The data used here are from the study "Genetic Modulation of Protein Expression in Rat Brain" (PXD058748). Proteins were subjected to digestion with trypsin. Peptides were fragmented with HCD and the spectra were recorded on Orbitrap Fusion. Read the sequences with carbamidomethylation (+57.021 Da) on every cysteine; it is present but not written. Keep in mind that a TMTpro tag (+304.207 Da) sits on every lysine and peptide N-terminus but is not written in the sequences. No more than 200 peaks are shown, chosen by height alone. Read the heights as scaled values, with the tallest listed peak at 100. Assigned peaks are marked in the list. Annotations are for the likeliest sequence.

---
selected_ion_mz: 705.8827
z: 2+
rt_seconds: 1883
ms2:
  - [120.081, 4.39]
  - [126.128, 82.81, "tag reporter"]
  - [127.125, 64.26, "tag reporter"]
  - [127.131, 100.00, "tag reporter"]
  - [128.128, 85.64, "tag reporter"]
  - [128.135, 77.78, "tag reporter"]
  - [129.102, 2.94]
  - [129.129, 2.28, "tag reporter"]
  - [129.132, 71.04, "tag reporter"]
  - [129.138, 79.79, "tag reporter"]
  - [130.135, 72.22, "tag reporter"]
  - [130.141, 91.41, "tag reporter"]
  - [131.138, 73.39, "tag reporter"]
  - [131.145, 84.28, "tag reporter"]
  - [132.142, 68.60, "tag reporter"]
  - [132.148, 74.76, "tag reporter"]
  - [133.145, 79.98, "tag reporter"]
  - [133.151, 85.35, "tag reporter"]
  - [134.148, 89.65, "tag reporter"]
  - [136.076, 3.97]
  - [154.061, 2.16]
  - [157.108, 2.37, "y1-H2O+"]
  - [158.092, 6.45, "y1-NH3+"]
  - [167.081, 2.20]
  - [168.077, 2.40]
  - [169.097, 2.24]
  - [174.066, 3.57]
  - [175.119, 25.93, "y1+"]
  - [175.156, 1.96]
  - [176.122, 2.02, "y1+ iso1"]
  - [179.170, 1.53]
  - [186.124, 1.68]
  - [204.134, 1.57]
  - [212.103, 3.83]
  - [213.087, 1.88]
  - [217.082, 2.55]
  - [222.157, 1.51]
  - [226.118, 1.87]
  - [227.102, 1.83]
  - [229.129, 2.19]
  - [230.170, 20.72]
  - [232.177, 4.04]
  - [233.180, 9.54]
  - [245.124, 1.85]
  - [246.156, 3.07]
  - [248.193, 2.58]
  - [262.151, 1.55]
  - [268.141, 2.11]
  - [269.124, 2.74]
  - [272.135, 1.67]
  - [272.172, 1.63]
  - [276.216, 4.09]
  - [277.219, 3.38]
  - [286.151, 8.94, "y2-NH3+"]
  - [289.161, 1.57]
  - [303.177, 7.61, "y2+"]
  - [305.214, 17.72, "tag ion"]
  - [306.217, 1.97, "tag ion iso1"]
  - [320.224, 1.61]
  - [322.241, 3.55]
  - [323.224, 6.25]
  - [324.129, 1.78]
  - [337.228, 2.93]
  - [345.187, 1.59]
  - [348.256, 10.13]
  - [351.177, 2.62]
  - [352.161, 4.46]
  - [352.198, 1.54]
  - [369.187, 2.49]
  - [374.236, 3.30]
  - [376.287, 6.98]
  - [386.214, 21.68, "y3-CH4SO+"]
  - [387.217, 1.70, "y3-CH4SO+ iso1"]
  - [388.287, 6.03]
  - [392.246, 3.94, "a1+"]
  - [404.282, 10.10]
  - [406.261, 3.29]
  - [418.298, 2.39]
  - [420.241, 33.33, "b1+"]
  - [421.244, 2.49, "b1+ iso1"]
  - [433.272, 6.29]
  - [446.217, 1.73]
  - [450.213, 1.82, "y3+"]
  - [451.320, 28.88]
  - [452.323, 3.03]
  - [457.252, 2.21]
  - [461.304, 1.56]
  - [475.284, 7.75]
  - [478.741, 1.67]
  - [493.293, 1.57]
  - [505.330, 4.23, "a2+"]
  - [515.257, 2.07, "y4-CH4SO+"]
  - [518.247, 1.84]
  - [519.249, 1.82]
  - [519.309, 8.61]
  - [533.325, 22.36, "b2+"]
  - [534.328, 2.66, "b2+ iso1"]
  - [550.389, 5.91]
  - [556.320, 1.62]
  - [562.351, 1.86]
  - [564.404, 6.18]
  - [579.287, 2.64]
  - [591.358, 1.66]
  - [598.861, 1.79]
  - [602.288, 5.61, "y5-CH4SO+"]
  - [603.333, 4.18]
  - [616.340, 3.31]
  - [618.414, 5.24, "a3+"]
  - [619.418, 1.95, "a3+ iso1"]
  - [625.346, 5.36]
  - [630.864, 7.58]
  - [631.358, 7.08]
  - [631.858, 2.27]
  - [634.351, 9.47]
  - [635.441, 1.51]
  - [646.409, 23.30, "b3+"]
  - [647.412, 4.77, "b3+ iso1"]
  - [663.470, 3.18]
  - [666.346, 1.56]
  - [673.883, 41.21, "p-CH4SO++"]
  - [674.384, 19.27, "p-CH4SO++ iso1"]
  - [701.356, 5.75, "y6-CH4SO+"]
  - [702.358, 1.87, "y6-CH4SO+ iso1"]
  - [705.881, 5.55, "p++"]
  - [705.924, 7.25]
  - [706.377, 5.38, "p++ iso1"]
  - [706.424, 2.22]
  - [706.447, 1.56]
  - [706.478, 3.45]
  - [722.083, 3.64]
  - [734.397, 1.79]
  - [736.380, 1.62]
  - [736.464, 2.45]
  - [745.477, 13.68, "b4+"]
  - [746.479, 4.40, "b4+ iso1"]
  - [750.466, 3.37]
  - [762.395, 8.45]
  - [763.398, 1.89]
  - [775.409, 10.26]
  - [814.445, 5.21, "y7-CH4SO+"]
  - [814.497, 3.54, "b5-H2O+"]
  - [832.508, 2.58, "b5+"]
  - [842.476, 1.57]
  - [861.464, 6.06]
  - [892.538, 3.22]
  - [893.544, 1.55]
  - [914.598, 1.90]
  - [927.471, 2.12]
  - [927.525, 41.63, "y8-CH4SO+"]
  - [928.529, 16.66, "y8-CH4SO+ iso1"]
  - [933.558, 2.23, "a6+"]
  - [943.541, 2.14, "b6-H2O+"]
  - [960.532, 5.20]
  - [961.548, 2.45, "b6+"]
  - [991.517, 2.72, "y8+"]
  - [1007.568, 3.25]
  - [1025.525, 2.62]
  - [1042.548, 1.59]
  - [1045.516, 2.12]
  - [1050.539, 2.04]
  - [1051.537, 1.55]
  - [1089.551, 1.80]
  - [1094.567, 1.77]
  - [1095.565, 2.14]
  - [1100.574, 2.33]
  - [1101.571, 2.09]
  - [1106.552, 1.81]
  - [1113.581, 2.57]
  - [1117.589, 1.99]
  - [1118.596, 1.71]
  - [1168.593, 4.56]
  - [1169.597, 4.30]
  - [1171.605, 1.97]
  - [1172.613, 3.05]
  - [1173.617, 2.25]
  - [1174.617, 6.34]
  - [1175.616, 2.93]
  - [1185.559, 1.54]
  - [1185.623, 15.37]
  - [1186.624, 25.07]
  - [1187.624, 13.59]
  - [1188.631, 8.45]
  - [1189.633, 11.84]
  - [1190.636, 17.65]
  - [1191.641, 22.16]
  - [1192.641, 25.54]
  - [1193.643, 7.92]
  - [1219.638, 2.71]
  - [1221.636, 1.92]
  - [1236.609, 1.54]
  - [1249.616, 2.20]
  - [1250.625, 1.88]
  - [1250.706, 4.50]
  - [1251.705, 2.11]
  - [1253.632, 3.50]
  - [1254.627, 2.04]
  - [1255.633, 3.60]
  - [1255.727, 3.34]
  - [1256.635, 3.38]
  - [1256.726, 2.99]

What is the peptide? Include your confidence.
1. DLIVSEM(ox)QR [0.99]

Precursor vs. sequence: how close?
Computed m/z 705.8827, giving 0.0 ppm error.

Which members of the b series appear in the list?
b1, b2, b3, b4, b5 and b6.